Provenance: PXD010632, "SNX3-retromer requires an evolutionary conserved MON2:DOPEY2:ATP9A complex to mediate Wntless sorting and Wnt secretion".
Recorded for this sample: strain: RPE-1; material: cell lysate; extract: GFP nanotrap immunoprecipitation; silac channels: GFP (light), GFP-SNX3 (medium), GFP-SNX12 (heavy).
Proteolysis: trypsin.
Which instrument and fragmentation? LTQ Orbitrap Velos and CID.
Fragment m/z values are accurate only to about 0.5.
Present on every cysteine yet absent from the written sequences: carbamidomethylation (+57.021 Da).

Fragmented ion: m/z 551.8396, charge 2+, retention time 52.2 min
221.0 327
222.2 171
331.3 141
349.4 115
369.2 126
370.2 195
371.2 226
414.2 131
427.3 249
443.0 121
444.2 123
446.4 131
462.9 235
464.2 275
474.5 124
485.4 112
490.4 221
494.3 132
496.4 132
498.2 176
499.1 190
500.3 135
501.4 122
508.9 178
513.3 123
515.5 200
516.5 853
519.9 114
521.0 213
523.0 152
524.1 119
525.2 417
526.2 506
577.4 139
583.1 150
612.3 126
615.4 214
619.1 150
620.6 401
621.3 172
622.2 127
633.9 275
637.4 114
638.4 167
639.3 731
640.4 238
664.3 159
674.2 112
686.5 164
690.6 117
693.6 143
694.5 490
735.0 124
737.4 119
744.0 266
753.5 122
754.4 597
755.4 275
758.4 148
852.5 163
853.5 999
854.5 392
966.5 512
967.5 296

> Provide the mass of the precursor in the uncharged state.
1101.665 Da, the result of (m/z minus 1.00728) times 2.

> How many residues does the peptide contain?
It has 9 residues.

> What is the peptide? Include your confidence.
K[Label:13C(6)15N(2)]LVDLVNQR[Label:13C(6)15N(4)]
Match confidence: 99%

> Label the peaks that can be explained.
y3 or y7²⁺ (427.3), b4 (464.2), y4 (526.2), b5 (577.4), y5 (639.3), y5 13C (640.4), y6-NH3 (737.4), y6 (754.4), y6 13C (755.4), y7 (853.5), y7 13C (854.5), y8 (966.5), y8 13C (967.5)

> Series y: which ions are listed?
y4, y5, y6, y7 and y8.

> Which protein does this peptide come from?
[F-actin]-monooxygenase MICAL1 (MICAL1, Q8TDZ2), residues 1036 to 1044.

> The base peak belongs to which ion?
It is y7 at m/z 853.5: the last 7 residues (VDLVNQR), charge 1+.